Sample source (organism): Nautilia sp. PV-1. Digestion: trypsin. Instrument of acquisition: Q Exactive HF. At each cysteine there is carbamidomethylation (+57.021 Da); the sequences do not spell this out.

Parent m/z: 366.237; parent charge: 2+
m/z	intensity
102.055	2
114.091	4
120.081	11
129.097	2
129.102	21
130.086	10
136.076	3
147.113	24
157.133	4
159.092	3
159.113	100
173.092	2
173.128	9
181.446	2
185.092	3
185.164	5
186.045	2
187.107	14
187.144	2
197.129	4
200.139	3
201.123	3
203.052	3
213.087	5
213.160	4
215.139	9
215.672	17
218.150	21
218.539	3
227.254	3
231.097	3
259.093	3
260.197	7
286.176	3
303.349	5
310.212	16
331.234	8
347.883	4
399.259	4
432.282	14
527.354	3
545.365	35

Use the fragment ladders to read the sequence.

The precursor is at m/z 366.237, its charge is 2+, and its neutral mass is 730.459 Da.

From a start of water plus a proton (19.018), the y ions read from the C-terminal end:
y1 147.113: +128.095 = K
y2 218.150: +71.037 = A
y3 331.234: +113.084 = L/I
y4 432.282: +101.048 = T
y5 545.365: +113.083 = L/I
Taking the last y ion from MH+ leaves 186.10 = maybe S + V; order not shown

Together the steps give [gap 186.10]LTLAK, with each open stretch written as its mass. Each L may be isoleucine.

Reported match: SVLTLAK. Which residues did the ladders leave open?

186.10: SV, 186.100 by calculation
Total: 730.459 Da calculated, 730.459 Da from the precursor.

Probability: 98%
Labelled peaks: y_1+ at 147.113; y_2+ at 218.150; y_3+ at 331.234; y_4+ at 432.282; y_5+ at 545.365; b_2+ at 187.107; y_1-H2O+ at 129.102; y_1-NH3+ at 130.086; y_2-H2O+ at 200.139; y_2-NH3+ at 201.123; y_5-H2O+ at 527.354; a_2+ at 159.113; int VL-CO at 185.164; int LT-CO at 187.144; int LT-H2O at 197.129; int VL at 213.160; int LT at 215.139; int TLA at 286.176; int LTLA at 399.259